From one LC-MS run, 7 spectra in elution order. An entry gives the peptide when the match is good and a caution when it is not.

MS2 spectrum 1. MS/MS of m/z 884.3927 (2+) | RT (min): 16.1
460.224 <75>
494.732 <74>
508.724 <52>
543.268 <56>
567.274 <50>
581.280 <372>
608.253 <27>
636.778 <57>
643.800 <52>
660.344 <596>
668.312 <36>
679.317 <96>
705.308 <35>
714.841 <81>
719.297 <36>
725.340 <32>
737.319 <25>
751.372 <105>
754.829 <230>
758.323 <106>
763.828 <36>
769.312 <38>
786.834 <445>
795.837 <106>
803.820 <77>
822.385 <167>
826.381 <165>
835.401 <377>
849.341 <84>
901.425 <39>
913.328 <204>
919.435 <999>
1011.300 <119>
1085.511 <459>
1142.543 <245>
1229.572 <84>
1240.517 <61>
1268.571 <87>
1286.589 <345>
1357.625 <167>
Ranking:
* VAAAAGSGPS(+79.97)PPGSPGHDR	almost certain
Fragment annotation:
460.224 <75> = y9++
494.732 <74> = y10-H3PO4++
508.724 <52> = none
543.268 <56> = y11-H3PO4++
567.274 <50> = none
581.280 <372> = y5+
608.253 <27> = none
636.778 <57> = none
643.800 <52> = y14-H3PO4++
660.344 <596> = none
668.312 <36> = y6+
679.317 <96> = y15-H3PO4++
705.308 <35> = none
714.841 <81> = y16-H3PO4++
719.297 <36> = y15-H2O++
725.340 <32> = y7+
737.319 <25> = none
751.372 <105> = b10-H3PO4+
754.829 <230> = y16-H2O++
758.323 <106> = none
763.828 <36> = y16++
769.312 <38> = none
786.834 <445> = none
795.837 <106> = none
803.820 <77> = none
822.385 <167> = y8+
826.381 <165> = none
835.401 <377> = p-H3PO4++
849.341 <84> = b10+
901.425 <39> = y9-H2O+
913.328 <204> = none
919.435 <999> = y9+
1011.300 <119> = none
1085.511 <459> = y11-H3PO4+
1142.543 <245> = y12-H3PO4+
1229.572 <84> = y13-H3PO4+
1240.517 <61> = y12+
1268.571 <87> = none
1286.589 <345> = y14-H3PO4+
1357.625 <167> = y15-H3PO4+

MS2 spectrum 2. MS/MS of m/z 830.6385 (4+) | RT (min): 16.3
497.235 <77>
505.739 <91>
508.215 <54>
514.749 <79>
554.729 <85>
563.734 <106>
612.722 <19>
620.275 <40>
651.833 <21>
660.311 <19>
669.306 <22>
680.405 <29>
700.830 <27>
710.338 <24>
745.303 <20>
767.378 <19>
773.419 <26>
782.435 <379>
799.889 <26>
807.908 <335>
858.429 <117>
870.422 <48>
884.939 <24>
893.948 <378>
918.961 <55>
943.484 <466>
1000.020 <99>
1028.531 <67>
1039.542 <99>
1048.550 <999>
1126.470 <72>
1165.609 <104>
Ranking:
* GSAS(+79.97)PHKSS(+79.97)PQPLVATPSQHHQQQQQQIK	about even
* GS(+79.97)ASPHKSS(+79.97)PQPLVATPSQHHQQQQQQIK	less likely
* GSAS(+79.97)PHKS(+79.97)SPQPLVATPSQHHQQQQQQIK	less likely
Fragment annotation, assuming the first:
497.235 <77> = none
505.739 <91> = none
508.215 <54> = none
514.749 <79> = none
554.729 <85> = none
563.734 <106> = b11-H3PO4++
612.722 <19> = b11++
620.275 <40> = none
651.833 <21> = y10++
660.311 <19> = none
669.306 <22> = none
680.405 <29> = none
700.830 <27> = none
710.338 <24> = none
745.303 <20> = b7+
767.378 <19> = none
773.419 <26> = none
782.435 <379> = none
799.889 <26> = none
807.908 <335> = y13++
858.429 <117> = y14++
870.422 <48> = none
884.939 <24> = y15-H2O++
893.948 <378> = y15++
918.961 <55> = none
943.484 <466> = y16++
1000.020 <99> = y17++
1028.531 <67> = y8+
1039.542 <99> = y18-H2O++
1048.550 <999> = y18++
1126.470 <72> = b11-H3PO4+
1165.609 <104> = y9+

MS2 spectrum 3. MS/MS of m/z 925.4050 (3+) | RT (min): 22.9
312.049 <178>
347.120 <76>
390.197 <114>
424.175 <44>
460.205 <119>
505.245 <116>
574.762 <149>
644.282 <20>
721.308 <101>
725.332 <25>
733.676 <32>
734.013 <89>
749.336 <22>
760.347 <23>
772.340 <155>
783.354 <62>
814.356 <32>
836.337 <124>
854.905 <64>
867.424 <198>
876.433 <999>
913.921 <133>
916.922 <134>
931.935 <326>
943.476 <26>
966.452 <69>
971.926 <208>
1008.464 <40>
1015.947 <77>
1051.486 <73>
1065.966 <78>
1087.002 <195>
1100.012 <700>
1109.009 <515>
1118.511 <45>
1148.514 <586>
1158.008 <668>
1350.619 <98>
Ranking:
* LSSGDPSTS(+79.97)PSLSQTTPSKDTDDQSR	more likely than not
* LSSGDPSTSPS(+79.97)LSQTTPSKDTDDQSR	less likely
Fragment annotation, assuming the first:
312.049 <178> = none
347.120 <76> = internal SSGD
390.197 <114> = none
424.175 <44> = none
460.205 <119> = b5+
505.245 <116> = y4+
574.762 <149> = y10++
644.282 <20> = b7+
721.308 <101> = y6+
725.332 <25> = none
733.676 <32> = none
734.013 <89> = none
749.336 <22> = none
760.347 <23> = none
772.340 <155> = none
783.354 <62> = y14++
814.356 <32> = b9-H3PO4+
836.337 <124> = y7+
854.905 <64> = none
867.424 <198> = none
876.433 <999> = none
913.921 <133> = none
916.922 <134> = none
931.935 <326> = y17++
943.476 <26> = none
966.452 <69> = y18-H3PO4++
971.926 <208> = none
1008.464 <40> = none
1015.947 <77> = none
1051.486 <73> = none
1065.966 <78> = y19++
1087.002 <195> = none
1100.012 <700> = none
1109.009 <515> = y21-H3PO4++
1118.511 <45> = none
1148.514 <586> = y10+
1158.008 <668> = y21++
1350.619 <98> = y12+

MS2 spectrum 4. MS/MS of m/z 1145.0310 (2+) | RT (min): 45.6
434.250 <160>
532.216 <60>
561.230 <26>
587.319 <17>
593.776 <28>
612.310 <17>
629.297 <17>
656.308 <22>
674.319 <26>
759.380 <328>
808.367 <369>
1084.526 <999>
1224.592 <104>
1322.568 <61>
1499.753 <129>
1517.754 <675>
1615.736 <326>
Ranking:
* ISSEAWPPVGT(+79.97)PPSSESEPVR	about even
Fragment annotation:
434.250 <160> = none
532.216 <60> = internal PPVGT(+79.97)
561.230 <26> = none
587.319 <17> = y5+
593.776 <28> = none
612.310 <17> = none
629.297 <17> = none
656.308 <22> = b6-H2O+
674.319 <26> = b6+
759.380 <328> = y15-H3PO4++
808.367 <369> = y15++
1084.526 <999> = y10+
1224.592 <104> = y12-H3PO4+
1322.568 <61> = y12+
1499.753 <129> = none
1517.754 <675> = y15-H3PO4+
1615.736 <326> = y15+

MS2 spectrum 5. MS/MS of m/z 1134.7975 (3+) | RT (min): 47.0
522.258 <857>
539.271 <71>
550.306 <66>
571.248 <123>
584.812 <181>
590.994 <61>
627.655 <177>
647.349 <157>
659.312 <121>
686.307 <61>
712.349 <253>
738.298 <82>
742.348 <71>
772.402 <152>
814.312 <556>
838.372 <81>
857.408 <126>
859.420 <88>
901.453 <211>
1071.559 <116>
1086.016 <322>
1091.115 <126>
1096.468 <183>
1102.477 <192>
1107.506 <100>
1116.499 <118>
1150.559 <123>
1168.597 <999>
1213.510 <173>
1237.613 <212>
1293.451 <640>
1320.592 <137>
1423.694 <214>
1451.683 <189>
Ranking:
* C(+57.02)DDS(+79.97)PRTPSNTPSAEADWS(+79.97)PGLELHPDYK	about even
* C(+57.02)DDSPRT(+79.97)PSNTPSAEADWS(+79.97)PGLELHPDYK	less likely
Fragment annotation, assuming the first:
522.258 <857> = y4+
539.271 <71> = none
550.306 <66> = none
571.248 <123> = none
584.812 <181> = y10++
590.994 <61> = none
627.655 <177> = none
647.349 <157> = internal PGLELH
659.312 <121> = y5+
686.307 <61> = none
712.349 <253> = y12-H3PO4++
738.298 <82> = none
742.348 <71> = none
772.402 <152> = y6+
814.312 <556> = b7-H3PO4+
838.372 <81> = none
857.408 <126> = none
859.420 <88> = none
901.453 <211> = y7+
1071.559 <116> = y9+
1086.016 <322> = none
1091.115 <126> = none
1096.468 <183> = none
1102.477 <192> = none
1107.506 <100> = none
1116.499 <118> = none
1150.559 <123> = none
1168.597 <999> = y10+
1213.510 <173> = b11-H3PO4+
1237.613 <212> = y11-H3PO4+
1293.451 <640> = b11-H2O+
1320.592 <137> = none
1423.694 <214> = y12-H3PO4+
1451.683 <189> = none

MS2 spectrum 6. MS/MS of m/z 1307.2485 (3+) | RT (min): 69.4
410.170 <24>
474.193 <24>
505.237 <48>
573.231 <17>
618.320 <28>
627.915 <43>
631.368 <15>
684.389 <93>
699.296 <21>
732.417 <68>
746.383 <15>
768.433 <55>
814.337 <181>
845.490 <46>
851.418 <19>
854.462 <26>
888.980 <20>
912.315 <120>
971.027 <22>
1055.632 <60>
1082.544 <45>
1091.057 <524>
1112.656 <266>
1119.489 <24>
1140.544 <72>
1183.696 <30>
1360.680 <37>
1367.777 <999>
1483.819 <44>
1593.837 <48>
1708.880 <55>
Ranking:
* TFQQIQEEEDDDYPGSYS(+79.97)PQDPSAGPLLTEELIK	highly likely
* TFQQIQEEEDDDYPGS(+79.97)YSPQDPSAGPLLTEELIK	less likely
Fragment annotation, assuming the first:
410.170 <24> = none
474.193 <24> = none
505.237 <48> = b4+
573.231 <17> = none
618.320 <28> = b5+
627.915 <43> = none
631.368 <15> = y5+
684.389 <93> = y13++
699.296 <21> = none
732.417 <68> = y6+
746.383 <15> = b6+
768.433 <55> = none
814.337 <181> = none
845.490 <46> = y7+
851.418 <19> = none
854.462 <26> = y16++
888.980 <20> = y17-H3PO4++
912.315 <120> = none
971.027 <22> = none
1055.632 <60> = y9+
1082.544 <45> = none
1091.057 <524> = y21-H3PO4++
1112.656 <266> = y10+
1119.489 <24> = none
1140.544 <72> = none
1183.696 <30> = y11+
1360.680 <37> = none
1367.777 <999> = y13+
1483.819 <44> = none
1593.837 <48> = y15-NH3+
1708.880 <55> = none

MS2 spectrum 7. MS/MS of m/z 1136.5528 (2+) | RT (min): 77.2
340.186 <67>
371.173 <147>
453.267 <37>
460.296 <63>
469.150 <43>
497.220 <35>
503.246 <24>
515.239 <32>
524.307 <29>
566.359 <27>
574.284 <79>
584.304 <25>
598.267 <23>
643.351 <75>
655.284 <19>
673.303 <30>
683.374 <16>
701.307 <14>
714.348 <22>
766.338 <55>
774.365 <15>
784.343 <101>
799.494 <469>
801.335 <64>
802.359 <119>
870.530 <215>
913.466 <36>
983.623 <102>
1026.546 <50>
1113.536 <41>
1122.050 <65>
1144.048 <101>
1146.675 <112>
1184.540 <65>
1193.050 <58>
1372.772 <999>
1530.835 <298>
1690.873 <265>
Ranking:
* T(+79.97)WTLC(+57.02)GTPEYLAPEIILSK	about even
* TWT(+79.97)LC(+57.02)GTPEYLAPEIILSK	about even
Fragment annotation, assuming the first:
340.186 <67> = internal PEI
371.173 <147> = b3-H3PO4+
453.267 <37> = internal PEII
460.296 <63> = none
469.150 <43> = b3+
497.220 <35> = none
503.246 <24> = internal PEYL
515.239 <32> = none
524.307 <29> = none
566.359 <27> = none
574.284 <79> = internal PEYLA
584.304 <25> = none
598.267 <23> = none
643.351 <75> = none
655.284 <19> = none
673.303 <30> = none
683.374 <16> = none
701.307 <14> = b6-H3PO4+
714.348 <22> = none
766.338 <55> = none
774.365 <15> = none
784.343 <101> = none
799.494 <469> = y7+
801.335 <64> = none
802.359 <119> = b7-H3PO4+
870.530 <215> = y8+
913.466 <36> = none
983.623 <102> = y9+
1026.546 <50> = none
1113.536 <41> = none
1122.050 <65> = none
1144.048 <101> = none
1146.675 <112> = y10+
1184.540 <65> = none
1193.050 <58> = none
1372.772 <999> = y12+
1530.835 <298> = y14+
1690.873 <265> = y15+

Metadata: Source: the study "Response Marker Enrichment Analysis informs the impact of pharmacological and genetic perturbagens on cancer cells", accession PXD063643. In terms of species, the sample is from Homo sapiens. Sample details: strain: P31/FUJ; material: acute myeloid leukaemia cell line cells; health: acute myeloid leukaemia; treatment: cytarabine; dose: 2 µM; time: 6 h; extract: phosphopeptide enrichment (TiO2). Enzyme: trypsin. These spectra were measured on Q Exactive.